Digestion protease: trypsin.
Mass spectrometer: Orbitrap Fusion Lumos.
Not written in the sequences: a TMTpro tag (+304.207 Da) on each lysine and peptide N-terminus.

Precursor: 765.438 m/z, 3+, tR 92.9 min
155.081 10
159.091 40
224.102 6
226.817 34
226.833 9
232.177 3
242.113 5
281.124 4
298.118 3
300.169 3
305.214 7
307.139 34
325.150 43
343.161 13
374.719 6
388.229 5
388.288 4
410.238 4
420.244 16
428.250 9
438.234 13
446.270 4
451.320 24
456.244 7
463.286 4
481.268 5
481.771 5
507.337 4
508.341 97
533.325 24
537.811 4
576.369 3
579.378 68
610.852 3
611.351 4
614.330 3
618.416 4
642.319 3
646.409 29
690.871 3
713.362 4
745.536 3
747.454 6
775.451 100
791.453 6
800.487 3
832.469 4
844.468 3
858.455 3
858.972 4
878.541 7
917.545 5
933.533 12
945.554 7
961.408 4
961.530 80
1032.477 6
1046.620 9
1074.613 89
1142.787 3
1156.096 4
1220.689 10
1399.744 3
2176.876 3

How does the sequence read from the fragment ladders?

Precursor record: m/z 765.438 | charge 3+ | neutral mass 2293.292 Da.

With water plus a proton (19.018) as the starting point, the y ladder from the C-terminus reads:
y1 451.320: +432.302 = K(+304.21)
y2 508.341: +57.021 = G
y3 579.378: +71.037 = A
y5 878.541: +299.163 = a gap consistent with L/I + W
y? 1220.689: +342.148 = a gap that this step does not resolve
Whole peptide (MH+) minus the last y ion: 1073.61 = a gap that this step does not resolve

b series (read from the N-terminus; start 1.007, a proton):
b1 420.244: +419.237 = tentatively D, after taking off the terminal +304.21
b2 533.325: +113.081 = L/I
b3 646.409: +113.084 = L/I
b4 775.451: +129.042 = E
b5 961.530: +186.079 = W
b6 1074.613: +113.083 = L/I

That gives [419.237]LLEWL[342.148][299.163]AGK; these steps do not settle the rest. L stands for leucine or isoleucine, which have the same mass.

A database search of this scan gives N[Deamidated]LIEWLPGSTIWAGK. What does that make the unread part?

[TMTpro]-N[Deamidated] weighs 419.234, for the gap of 419.237.
PGST weighs 342.154, for the gap of 342.148.
IW weighs 299.163, for the gap of 299.163.
Total: 2293.297 Da calculated, 2293.292 Da from the precursor.

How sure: very high, 99%
Assigned peaks:
* 155.081 = int. PG
* 159.091 = imm W
* 224.102 = int. PGS-H2O
* 242.113 = int. PGS
* 300.169 = int. WL
* 305.214 = whole tag
* 343.161 = int. PGST
* 374.719 = y4-NH3(2+)
* 420.244 = b1
* 451.320 = y1
* 456.244 = int. PGSTI
* 508.341 = y2
* 533.325 = b2
* 579.378 = y3
* 610.852 = y9(2+)
* 611.351 = y9(2+)+i
* 618.416 = a3
* 642.319 = int. PGSTIW
* 646.409 = b3
* 747.454 = a4
* 775.451 = b4
* 878.541 = y5
* 933.533 = a5
* 961.530 = b5
* 1046.620 = a6
* 1074.613 = b6
* 1220.689 = y9
* 1399.744 = b10-NH3